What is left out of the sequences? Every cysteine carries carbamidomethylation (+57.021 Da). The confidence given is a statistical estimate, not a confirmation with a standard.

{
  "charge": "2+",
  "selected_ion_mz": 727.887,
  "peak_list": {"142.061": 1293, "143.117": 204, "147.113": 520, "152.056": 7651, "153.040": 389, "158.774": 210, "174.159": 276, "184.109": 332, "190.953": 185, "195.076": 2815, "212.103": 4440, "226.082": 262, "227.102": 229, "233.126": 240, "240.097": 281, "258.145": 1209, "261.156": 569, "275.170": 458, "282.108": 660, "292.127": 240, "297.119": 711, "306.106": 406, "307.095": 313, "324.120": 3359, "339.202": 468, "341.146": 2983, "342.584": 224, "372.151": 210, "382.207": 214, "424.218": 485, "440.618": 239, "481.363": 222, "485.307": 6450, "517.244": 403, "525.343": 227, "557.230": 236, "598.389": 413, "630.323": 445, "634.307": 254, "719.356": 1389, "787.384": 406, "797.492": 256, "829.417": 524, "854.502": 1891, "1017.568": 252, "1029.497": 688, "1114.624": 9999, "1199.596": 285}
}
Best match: NPEPYGAGALPLQK [near certain, 99%]
Elemental formula: C66H103N17O20
Intensity explained: 64%
Bond coverage: 9 of 13
From protein: SGF29 C-terminal domain-containing protein (CELE_T22B7.4, Q23039)
Residues: 135-148
Observed mass: 1453.759 Da
Residues whose order the peaks leave open: N1-P2, A7-A9, P11-L12
Labelled peaks: [(147.113, "y1"), (184.109, "a2"), (195.076, "b2-NH3"), (212.103, "b2"), (227.102, "internal PE"), (258.145, "y2-NH3"), (275.170, "y2"), (292.127, "internal YGA"), (324.120, "b3-NH3"), (339.202, "internal PLQ"), (341.146, "b3"), (485.307, "y4"), (598.389, "y5"), (797.492, "y8"), (854.502, "y9"), (1017.568, "y10"), (1114.624, "y11")]

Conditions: The biological material was derived from Caenorhabditis elegans. RNA pulldown study to find proteins that read 5-methylcytosine (m5C) and its oxidised derivatives (hm5C, hm5Cm, f5C) in C. elegans. Biotinylated RNA baits carrying modified cytosines in single-strand, double-strand and loop contexts were incubated with whole-worm lysates from gravid adults, with beads-only and unmodified-C baits as controls, in biological triplicate. Cleaved with trypsin. Instrument: Q Exactive. Processing: isotope clusters collapsed and converted to charge 1; other peaks left as measured.